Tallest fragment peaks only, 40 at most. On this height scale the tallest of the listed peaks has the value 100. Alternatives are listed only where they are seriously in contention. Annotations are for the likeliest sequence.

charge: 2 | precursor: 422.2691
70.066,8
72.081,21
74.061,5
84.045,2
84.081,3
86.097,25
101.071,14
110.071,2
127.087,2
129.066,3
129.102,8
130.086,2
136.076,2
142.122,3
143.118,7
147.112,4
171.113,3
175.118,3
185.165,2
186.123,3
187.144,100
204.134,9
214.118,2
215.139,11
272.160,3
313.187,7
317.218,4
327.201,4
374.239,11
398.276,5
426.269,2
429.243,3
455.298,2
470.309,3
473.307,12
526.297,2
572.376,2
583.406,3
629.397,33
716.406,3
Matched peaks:
147.112: y1 +K
204.134: y2 +G
317.218: y3 +L
374.239: y4 +G
473.307: y5 +V
572.376: y6 +V
629.397: y7 +G
215.139: b2 +TI
272.160: b3 +G
129.102: y1-H2O
130.086: y1-NH3
186.123: y2-H2O
74.061: a1
187.144: a2
143.118: int IG-CO
171.113: int IG
313.187: int GVVG
327.201: int VGLG
72.081: immonium V
84.081: immonium K-NH3
86.097: immonium L/I
Match: TIGVVGLGK, 99%
Modified residues: none
Elemental formula: C38H70N10O11
Calculated mass: 842.5226 Da
Precursor mass error: +1.3 ppm
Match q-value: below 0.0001
Taxon: Amycolatopsis mediterranei
Observed mass: 842.524 Da

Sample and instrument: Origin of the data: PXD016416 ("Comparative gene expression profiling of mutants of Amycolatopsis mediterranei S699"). Taxonomy: Amycolatopsis mediterranei S699. The sample: material: cells. Enzymatic digestion was performed using trypsin. Data acquired on Q Exactive.